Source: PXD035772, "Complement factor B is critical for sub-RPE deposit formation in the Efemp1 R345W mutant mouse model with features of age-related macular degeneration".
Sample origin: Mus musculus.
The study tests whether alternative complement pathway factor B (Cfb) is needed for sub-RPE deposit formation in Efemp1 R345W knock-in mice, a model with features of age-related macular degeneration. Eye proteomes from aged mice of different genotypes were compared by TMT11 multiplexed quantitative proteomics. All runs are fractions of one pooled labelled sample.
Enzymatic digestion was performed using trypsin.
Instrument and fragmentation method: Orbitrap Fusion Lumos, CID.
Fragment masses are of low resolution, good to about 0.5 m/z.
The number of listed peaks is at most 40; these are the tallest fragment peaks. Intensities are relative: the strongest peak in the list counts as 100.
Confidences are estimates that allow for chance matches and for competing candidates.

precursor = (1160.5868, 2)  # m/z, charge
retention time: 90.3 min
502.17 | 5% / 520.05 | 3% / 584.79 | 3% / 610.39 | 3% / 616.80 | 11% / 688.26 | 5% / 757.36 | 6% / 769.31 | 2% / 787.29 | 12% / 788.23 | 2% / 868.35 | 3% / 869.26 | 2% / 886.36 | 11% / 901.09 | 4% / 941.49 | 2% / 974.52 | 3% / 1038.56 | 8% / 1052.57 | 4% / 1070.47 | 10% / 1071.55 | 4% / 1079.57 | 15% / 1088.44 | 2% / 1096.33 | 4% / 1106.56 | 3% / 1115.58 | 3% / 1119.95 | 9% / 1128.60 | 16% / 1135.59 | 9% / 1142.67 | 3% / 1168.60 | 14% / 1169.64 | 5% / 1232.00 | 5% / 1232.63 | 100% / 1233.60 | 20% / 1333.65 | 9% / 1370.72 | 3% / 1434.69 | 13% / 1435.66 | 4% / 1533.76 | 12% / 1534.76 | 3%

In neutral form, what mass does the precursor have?
2319.159 Da, obtained as 2 × (m/z − 1.00728).

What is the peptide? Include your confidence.
(+42.01)-SSDTSPAVVTTPPPPSM(+15.99)PHK(+229.16)
Probability correct: 99%

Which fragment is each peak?
1232.63: y9
1233.60: y9 isotope
1434.69: y11
787.29: b8
1533.76: y12
886.36: b9
1070.47: b11-H2O
1135.59: y8
1333.65: y10
1038.56: y7
757.36: y4
688.26: b7
502.17: b5-H2O
1071.55: b11-H2O isotope
901.09: y15++
1052.57: y18++
1435.66: y11 isotope
1534.76: y12 isotope
868.35: b9-H2O
610.39: y3
520.05: b5
769.31: b8-H2O
941.49: y6
788.23: b8 isotope
1088.44: b11
869.26: b9-H2O isotope